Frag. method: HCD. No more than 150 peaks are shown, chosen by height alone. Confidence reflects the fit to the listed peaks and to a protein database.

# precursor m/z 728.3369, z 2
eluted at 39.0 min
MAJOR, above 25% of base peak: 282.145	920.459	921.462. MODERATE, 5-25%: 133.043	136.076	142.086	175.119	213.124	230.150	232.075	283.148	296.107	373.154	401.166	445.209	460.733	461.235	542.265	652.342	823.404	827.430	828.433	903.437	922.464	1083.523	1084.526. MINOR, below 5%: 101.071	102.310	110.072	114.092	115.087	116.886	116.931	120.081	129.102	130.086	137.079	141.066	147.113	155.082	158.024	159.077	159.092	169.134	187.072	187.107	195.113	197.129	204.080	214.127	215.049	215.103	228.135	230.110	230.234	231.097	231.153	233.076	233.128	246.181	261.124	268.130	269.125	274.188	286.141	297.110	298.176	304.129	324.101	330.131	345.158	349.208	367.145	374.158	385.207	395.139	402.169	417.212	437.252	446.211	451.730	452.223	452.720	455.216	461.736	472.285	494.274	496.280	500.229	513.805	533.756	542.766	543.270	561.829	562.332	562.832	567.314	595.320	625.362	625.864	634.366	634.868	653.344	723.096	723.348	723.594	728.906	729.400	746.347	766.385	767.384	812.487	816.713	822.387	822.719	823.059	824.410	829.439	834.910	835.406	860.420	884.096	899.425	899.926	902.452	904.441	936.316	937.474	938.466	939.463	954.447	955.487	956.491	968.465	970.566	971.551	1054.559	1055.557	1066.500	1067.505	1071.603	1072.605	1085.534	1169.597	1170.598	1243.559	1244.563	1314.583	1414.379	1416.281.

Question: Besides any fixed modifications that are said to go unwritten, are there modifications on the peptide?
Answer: Yes. Modification entry: acetylation on the N-terminus and carbamidomethylation on C3.

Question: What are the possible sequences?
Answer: [+42.0106]-VAC[+57.0215]YPGNGTGYVR
Reliability: 0.99

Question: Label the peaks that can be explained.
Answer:
175.119  y1
274.188  y2
437.252  y3
494.274  y4
595.320  y5
652.342  y6
766.385  y7
823.404  y8
920.459  y9
460.733  y9^2+
1083.523  y10
542.265  y10^2+
1243.559  y11
1314.583  y12
142.086  b1
213.124  b2
373.154  b3
902.452  y9-H2O
903.437  y9-NH3
451.730  y9-H2O^2+
452.223  y9-NH3^2+
1066.500  y10-NH3
533.756  y10-NH3^2+
195.113  b2-H2O
114.092  a1
345.158  a3
141.066  GT-H2O internal
155.082  PG internal
159.077  GT internal
204.080  AC[+57.0215]-CO internal
232.075  AC[+57.0215] internal
233.128  YP-CO internal
261.124  YP internal
269.125  PGN internal
296.107  C[+57.0215]Y-CO internal
324.101  C[+57.0215]Y internal
395.139  AC[+57.0215]Y internal
133.043  imm C(cam)
136.076  imm Y
137.079  imm Y isotope
214.127  b2 isotope
233.076  AC[+57.0215] internal isotope
297.110  C[+57.0215]Y-CO internal isotope
374.158  b3 isotope
452.720  y9-NH3^2+ isotope
461.235  y9^2+ isotope
461.736  y9^2+ 2nd isotope
542.766  y10^2+ isotope
543.270  y10^2+ 2nd isotope
653.344  y6 isotope
767.384  y7 isotope
824.410  y8 isotope
904.441  y9-NH3 isotope
921.462  y9 isotope
922.464  y9 2nd isotope
1067.505  y10-NH3 isotope
1084.526  y10 isotope
1085.534  y10 2nd isotope
1244.563  y11 isotope

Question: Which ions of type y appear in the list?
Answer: y1, y2, y3, y4, y5, y6, y7, y8, y9, y10, y11 and y12.